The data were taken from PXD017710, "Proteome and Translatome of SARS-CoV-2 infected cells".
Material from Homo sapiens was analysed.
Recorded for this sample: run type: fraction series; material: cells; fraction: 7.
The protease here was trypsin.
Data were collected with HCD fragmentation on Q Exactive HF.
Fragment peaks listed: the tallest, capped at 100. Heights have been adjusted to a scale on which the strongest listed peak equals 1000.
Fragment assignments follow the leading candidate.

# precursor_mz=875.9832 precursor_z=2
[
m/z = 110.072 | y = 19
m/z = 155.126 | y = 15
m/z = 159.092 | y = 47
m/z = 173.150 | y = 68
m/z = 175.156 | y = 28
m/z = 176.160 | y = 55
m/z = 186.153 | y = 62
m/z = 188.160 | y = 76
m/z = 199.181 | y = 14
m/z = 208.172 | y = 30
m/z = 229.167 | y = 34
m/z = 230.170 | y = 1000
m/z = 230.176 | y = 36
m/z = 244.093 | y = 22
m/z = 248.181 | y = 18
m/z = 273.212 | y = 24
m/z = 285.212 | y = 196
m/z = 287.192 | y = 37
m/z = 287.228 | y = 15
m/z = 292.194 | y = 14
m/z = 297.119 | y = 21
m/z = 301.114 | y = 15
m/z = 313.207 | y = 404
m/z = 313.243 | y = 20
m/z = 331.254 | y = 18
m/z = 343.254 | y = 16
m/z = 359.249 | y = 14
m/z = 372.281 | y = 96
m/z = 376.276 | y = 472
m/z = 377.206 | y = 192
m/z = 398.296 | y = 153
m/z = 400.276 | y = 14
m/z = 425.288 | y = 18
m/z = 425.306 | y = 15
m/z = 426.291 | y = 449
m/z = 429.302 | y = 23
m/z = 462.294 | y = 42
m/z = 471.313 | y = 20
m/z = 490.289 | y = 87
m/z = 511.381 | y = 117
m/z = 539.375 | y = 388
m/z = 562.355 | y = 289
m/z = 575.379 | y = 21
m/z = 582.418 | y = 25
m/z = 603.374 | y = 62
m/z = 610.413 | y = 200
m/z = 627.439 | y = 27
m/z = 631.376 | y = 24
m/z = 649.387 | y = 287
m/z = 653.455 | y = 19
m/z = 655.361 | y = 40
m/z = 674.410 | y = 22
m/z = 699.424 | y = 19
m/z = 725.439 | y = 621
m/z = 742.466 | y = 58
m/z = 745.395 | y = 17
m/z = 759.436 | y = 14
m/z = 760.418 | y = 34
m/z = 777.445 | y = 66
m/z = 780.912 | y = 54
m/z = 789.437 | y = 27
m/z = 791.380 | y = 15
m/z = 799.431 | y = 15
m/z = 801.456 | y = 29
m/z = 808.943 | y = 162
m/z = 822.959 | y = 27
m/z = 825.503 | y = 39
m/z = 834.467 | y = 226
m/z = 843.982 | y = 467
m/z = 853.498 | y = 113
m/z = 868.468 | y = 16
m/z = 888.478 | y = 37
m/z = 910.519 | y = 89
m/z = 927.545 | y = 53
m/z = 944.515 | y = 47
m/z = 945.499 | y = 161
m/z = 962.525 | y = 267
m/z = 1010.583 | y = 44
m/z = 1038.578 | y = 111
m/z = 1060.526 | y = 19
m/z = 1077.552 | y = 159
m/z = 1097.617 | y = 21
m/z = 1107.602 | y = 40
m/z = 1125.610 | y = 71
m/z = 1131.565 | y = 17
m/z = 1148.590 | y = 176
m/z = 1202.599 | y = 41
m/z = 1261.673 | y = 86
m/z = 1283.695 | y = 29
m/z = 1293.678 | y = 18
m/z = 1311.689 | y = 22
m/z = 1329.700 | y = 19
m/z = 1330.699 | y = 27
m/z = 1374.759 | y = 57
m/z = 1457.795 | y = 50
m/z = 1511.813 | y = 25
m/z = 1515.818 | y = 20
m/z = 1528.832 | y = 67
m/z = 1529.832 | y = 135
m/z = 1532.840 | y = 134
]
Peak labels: 159.092 = immonium W, 230.170 = tag ion, 301.114 = internal DQG, 359.249 = y1-NH3, 376.276 = y1, 377.206 = b1, 426.291 = b2-CH4SO, 462.294 = a2, 490.289 = b2, 539.375 = b3-CH4SO, 562.355 = y2, 575.379 = a3, 603.374 = b3, 610.413 = b4-CH4SO, 631.376 = y3-H2O, 649.387 = y3, 674.410 = b4, 725.439 = b5-CH4SO, 759.436 = y4-H2O, 760.418 = y4-NH3, 777.445 = y4, 789.437 = b5, 834.467 = y5, 843.982 = precursor-CH4SO^2, 853.498 = b6-CH4SO, 910.519 = b7-CH4SO, 944.515 = y6-H2O, 945.499 = y6-NH3, 962.525 = y6, 1038.578 = b8-CH4SO, 1060.526 = y7-NH3, 1077.552 = y7, 1125.610 = b9-CH4SO, 1131.565 = y8-NH3, 1148.590 = y8, 1261.673 = y9, 1311.689 = b10-CH4SO, 1374.759 = y10
Putative peptide: [+229.1629]-M[+15.9949]LLADQGQSWK[+229.1629], 0.99
Modified residues: a TMT 6/10/11-plex tag on the N-terminus, oxidation on M1 and a TMT 6/10/11-plex tag on K11; Molecular formula: C72[13C]8H129N17[15N]2O22S; Calculated monoisotopic mass: 1749.9489 Da; Cleavages seen: 10 of 10; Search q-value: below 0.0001; Protein match: Glutathione S-transferase P (GSTP1, P09211); Precursor neutral mass: 1749.952 Da; Stretches of unproven order: none